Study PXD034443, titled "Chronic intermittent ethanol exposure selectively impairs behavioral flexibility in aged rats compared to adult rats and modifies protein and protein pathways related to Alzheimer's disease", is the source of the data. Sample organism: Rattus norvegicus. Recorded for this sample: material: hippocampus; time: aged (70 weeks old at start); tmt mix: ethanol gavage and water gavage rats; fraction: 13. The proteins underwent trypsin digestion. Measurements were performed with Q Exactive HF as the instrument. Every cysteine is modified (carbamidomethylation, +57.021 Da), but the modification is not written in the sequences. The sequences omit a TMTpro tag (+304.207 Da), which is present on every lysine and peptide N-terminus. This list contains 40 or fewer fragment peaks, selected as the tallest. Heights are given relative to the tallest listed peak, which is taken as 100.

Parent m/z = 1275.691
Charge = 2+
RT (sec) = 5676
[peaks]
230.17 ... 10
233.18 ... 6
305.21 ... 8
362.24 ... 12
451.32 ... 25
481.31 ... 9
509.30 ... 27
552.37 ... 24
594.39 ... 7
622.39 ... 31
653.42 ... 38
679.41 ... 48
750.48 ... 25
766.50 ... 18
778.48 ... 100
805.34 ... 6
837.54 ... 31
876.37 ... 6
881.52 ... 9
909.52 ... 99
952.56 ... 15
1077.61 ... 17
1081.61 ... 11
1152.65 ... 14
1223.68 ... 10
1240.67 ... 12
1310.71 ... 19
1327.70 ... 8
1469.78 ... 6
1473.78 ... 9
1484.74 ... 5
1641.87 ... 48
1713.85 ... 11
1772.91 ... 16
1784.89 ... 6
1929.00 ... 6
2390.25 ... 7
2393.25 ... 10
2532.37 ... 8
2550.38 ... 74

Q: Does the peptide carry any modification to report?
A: No.

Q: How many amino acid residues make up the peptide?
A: Residue count: 19.

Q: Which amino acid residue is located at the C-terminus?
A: It is lysine (K).

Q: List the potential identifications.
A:
  GFLGVMPAYSAAEDALTTK	secure, 99%

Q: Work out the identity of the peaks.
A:
451.32 y1
552.37 y2
653.42 y3
766.50 y4
837.54 y5
952.56 y6
1081.61 y7
1152.65 y8
1223.68 y9
1310.71 y10
1473.78 y11
1641.87 y13
1772.91 y14
1929.00 y16
362.24 b1
509.30 b2
622.39 b3
679.41 b4
778.48 b5
909.52 b6
1077.61 b8
1240.67 b9
1327.70 b10
1469.78 b12
1713.85 b14
1784.89 b15
481.31 a2
594.39 a3
750.48 a5
881.52 a6
2550.38 parent
305.21 intact tag

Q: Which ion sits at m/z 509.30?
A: That peak, m/z 509.30, is b2: the first 2 residues (GF), charge 1+.

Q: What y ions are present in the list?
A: y1, y2, y3, y4, y5, y6, y7, y8, y9, y10, y11, y13, y14 and y16.

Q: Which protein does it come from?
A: Ketimine reductase mu-crystallin (Crym, Q9QYU4), residues 57 to 75.

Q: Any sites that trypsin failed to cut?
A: No site was missed.